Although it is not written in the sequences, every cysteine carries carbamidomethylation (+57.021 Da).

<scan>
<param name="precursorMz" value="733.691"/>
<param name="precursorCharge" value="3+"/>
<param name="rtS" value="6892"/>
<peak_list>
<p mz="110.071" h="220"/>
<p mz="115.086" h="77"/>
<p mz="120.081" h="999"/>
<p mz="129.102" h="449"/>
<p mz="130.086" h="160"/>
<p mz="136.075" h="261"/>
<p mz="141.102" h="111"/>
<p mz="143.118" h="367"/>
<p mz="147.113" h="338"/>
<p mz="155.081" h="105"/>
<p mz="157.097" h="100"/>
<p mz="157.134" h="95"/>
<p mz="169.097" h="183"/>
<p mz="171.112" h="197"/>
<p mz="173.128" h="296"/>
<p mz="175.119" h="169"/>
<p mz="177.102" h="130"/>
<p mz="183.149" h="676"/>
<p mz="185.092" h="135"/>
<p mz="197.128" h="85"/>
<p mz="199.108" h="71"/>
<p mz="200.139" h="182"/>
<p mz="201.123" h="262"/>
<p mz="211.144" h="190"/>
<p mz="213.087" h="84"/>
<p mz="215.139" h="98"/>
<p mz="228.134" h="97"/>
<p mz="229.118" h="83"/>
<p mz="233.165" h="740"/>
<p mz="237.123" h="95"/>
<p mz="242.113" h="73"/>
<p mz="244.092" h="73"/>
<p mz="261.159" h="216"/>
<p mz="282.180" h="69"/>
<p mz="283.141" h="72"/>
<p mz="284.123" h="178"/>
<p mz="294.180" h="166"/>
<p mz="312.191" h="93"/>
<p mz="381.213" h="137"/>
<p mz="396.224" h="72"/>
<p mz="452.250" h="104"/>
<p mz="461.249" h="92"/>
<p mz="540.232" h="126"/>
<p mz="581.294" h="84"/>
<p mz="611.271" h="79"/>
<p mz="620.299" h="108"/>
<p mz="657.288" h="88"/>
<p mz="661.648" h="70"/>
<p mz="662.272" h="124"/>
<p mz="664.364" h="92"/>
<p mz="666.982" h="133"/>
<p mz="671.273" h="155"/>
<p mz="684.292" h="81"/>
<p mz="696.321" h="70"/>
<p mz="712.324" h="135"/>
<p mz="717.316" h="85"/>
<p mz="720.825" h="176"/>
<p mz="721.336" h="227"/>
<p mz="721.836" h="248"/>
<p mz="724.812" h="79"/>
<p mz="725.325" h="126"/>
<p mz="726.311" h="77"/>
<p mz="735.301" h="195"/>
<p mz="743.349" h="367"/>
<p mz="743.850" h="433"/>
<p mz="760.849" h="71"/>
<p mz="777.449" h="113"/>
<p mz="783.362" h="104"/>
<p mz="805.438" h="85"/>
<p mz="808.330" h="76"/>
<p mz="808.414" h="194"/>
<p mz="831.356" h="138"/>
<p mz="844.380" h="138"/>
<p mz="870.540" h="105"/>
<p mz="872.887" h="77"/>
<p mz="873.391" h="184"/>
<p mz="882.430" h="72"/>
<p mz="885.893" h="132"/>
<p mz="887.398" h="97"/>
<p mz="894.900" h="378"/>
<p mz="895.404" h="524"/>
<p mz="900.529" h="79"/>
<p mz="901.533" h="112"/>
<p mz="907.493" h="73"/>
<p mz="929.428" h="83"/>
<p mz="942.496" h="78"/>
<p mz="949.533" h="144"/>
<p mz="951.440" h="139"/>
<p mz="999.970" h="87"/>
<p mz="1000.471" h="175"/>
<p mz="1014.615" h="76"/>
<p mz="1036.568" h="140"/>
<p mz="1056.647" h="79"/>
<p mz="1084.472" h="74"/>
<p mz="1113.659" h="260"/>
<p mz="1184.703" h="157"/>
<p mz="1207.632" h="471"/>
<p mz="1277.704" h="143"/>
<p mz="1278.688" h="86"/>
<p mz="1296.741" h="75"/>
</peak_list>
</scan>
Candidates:
  LSPITSDPTEAAAVGAVEASFK, carrying a potassium ion in place of a proton (+37.956 Da) at an undetermined site: 90%
Precursor neutral mass: 2198.051 Da
Assigned peaks: {"147.113": "y1", "294.180": "y2", "381.213": "y3", "452.250": "y4", "581.294": "y5", "808.414": "y8", "907.493": "y9", "743.349": "y15++", "844.380": "y17++", "894.900": "y18++", "951.440": "y19++", "999.970": "y20++", "666.982": "y20+++", "201.123": "b2", "129.102": "y1-H2O", "130.086": "y1-NH3", "885.893": "y18-H2O++", "173.128": "a2", "228.134": "int. AVG", "312.191": "int. PIT", "120.081": "imm(F)", "743.850": "y15++ iso1", "895.404": "y18++ iso1", "1000.471": "y20++ iso1"}

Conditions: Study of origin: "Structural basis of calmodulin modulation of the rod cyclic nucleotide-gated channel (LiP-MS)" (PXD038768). Organism: Bos taurus. Experimental condition: material: rod outer segment membranes. The proteins underwent trypsin digestion. The fragmentation method was HCD, and the measurements were made on Orbitrap Exploris 480.